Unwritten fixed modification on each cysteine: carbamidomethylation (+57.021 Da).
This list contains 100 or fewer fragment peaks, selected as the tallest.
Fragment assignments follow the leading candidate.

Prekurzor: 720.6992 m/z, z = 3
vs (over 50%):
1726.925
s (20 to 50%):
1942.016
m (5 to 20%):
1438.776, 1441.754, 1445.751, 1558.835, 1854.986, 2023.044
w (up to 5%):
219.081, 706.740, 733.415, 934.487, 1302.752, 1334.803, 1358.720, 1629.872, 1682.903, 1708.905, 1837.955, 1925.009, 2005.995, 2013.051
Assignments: 1358.720 y12 | 1445.751 y13 | 1558.835 y14 | 1629.872 y15 | 1726.925 y16 | 1854.986 y17 | 1942.016 y18 | 2013.051 y19 | 219.081 b2 | 1708.905 y16-H2O | 1837.955 y17-NH3
Hits: {"M(ox)ASQPALSSTSRPNNVTNLR": "good, 90%"}
PTMs: oxidation on M1; Formula: C87H150N30O32S; Intensity explained: 82%; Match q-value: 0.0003; From protein: Uncharacterized protein (LOC112281749, A0A7I4DPQ6); Protein positions: 144-163; Taxon: Physcomitrium patens; Order not fixed by the main ion series: S9-R20

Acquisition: Organism(s): Physcomitrium patens. Protease for the digest: trypsin. MS/MS acquired on LTQ Orbitrap Velos.